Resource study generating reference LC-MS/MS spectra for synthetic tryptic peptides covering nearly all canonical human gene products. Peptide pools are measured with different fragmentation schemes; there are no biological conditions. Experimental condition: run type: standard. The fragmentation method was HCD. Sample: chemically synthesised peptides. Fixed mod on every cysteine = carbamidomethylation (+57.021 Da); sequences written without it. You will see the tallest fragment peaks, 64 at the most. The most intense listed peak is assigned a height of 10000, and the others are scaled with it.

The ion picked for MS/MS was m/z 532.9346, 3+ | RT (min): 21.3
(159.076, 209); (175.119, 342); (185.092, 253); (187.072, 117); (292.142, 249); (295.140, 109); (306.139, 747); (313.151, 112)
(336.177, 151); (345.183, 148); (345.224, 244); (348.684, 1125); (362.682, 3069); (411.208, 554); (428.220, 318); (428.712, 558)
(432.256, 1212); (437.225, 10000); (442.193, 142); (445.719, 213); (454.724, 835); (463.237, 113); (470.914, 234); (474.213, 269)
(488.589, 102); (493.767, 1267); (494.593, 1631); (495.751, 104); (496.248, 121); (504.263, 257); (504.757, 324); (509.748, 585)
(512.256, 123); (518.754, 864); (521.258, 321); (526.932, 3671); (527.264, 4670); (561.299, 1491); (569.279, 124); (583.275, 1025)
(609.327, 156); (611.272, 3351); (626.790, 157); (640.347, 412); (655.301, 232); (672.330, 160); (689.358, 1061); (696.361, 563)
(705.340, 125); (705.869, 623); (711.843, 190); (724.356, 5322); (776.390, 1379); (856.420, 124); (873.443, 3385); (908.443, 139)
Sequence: DAMRHLPSQESGIR [almost certain, 99%]
Mods: none
Formula: C65H109N23O22S
Order not shown by the fragments: none
Annotation:
(159.076, 209) [a2]; (175.119, 342) [y1]; (185.092, 253) [int(PS)]; (187.072, 117) [b2]; (292.142, 249) [?]; (295.140, 109) [int(PSQ-H2O)]; (306.139, 747) [b5^2+]; (313.151, 112) [int(PSQ)]
(336.177, 151) [y6-H2O^2+]; (345.183, 148) [y6^2+]; (345.224, 244) [y3]; (348.684, 1125) [?]; (362.682, 3069) [b6^2+]; (411.208, 554) [b7^2+]; (428.220, 318) [y8-H2O^2+]; (428.712, 558) [y8-NH3^2+]
(432.256, 1212) [y4]; (437.225, 10000) [y8^2+]; (442.193, 142) [int(PSQE)]; (445.719, 213) [b8-H2O^2+]; (454.724, 835) [b8^2+]; (463.237, 113) [?]; (470.914, 234) [y12^3+]; (474.213, 269) [b4]
(488.589, 102) [?]; (493.767, 1267) [y9^2+]; (494.593, 1631) [y13^3+]; (495.751, 104) [?]; (496.248, 121) [int(AMRH)]; (504.263, 257) [?]; (504.757, 324) [?]; (509.748, 585) [b9-H2O^2+]
(512.256, 123) [?]; (518.754, 864) [b9^2+]; (521.258, 321) [?]; (526.932, 3671) [p-H2O^3+]; (527.264, 4670) [p-NH3^3+]; (561.299, 1491) [y5]; (569.279, 124) [?]; (583.275, 1025) [b10^2+]
(609.327, 156) [?]; (611.272, 3351) [b5]; (626.790, 157) [b11^2+]; (640.347, 412) [y11^2+]; (655.301, 232) [b12^2+]; (672.330, 160) [y6-NH3]; (689.358, 1061) [y6]; (696.361, 563) [a6]
(705.340, 125) [?]; (705.869, 623) [y12^2+]; (711.843, 190) [b13^2+]; (724.356, 5322) [b6]; (776.390, 1379) [y7]; (856.420, 124) [y8-NH3]; (873.443, 3385) [y8]; (908.443, 139) [b8]